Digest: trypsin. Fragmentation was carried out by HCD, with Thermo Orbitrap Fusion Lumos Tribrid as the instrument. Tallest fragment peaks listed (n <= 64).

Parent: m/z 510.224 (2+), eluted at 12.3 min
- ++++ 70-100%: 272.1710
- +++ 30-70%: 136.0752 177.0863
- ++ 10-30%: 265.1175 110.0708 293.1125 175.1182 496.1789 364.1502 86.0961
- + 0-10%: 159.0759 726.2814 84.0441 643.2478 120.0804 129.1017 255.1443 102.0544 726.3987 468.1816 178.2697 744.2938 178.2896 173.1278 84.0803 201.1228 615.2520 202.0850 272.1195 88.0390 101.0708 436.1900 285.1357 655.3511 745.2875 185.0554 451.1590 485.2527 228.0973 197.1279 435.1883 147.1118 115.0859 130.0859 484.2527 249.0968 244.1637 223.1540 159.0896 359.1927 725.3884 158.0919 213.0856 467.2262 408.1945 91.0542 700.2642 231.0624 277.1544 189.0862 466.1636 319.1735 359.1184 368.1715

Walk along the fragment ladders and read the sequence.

The neutral mass is 1018.433 Da for the 2+ precursor at m/z 510.224.

Take a proton (1.007) as the start and read the b series from the N-terminus:
b2 231.0624: +230.0551 = a gap consistent with D + D
b3 359.1184: +128.0560 = Q
b4 496.1789: +137.0605 = H
b5 643.2478: +147.0689 = F
b6 744.2938: +101.0460 = T
How far from the last b ion to MH+ minus water? 257.14 = a gap that may be A + W, or E + K, or R + T (this step gives no order)

Sequence with mass gaps: {230.0551}QHFT{257.14}.

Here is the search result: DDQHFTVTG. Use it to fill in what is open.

The gap of 230.0551 is DD, calculated 230.054.
The gap of 257.14 is VTG, calculated 257.138.
The peptide's calculated mass is 1018.436 Da.

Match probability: 99%
Peak annotations: y2 177.0863, imm H 110.0708, b4 496.1789, y2-H2O 159.0759, b6-H2O 726.2814, imm Q-NH3 84.0441, b5 643.2478, imm F 120.0804, a4 468.1816, b6 744.2938, a5 615.2520, a1 88.0390, imm Q 101.0708, int HFTV 485.2527, y4-H2O 359.1927, b2 231.0624, b3 359.1184